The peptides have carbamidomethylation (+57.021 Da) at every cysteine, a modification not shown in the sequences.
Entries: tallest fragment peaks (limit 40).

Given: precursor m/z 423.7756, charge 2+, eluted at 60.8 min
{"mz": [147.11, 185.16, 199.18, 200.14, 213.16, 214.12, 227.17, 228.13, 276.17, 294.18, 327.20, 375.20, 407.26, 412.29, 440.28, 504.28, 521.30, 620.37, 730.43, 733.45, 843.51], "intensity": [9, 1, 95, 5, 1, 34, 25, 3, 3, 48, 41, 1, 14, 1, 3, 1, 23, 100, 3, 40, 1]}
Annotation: 620.37 (y5), 199.18 (a2), 294.18 (y2), 327.20 (int. LVN), 733.45 (y6), 214.12 (int. VN), 227.17 (b2), 521.30 (y4), 407.26 (y3), 147.11 (y1), 200.14 (int. NI-CO), 276.17 (y2-H2O), 440.28 (b4), 228.13 (int. NI), 185.16 (int. LV-CO), 504.28 (y4-NH3), 375.20 (int. NIF), 412.29 (a4), 213.16 (int. LV)
Candidates:
  LLVNIFK (0.99)
Mods: none; Monoisotopic mass: 845.5375 Da; Cleavages seen: 6 of 6; Measured neutral mass: 845.537 Da; Order taken from the database: none

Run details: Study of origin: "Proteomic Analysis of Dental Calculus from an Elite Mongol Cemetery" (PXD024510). Conditions of this sample: organism: Homo sapiens; material: dental calculus (archaeological); extract: SP3 protein extraction, trypsin digest. Protease for the digest: trypsin. Mass spectrometer used: Q Exactive.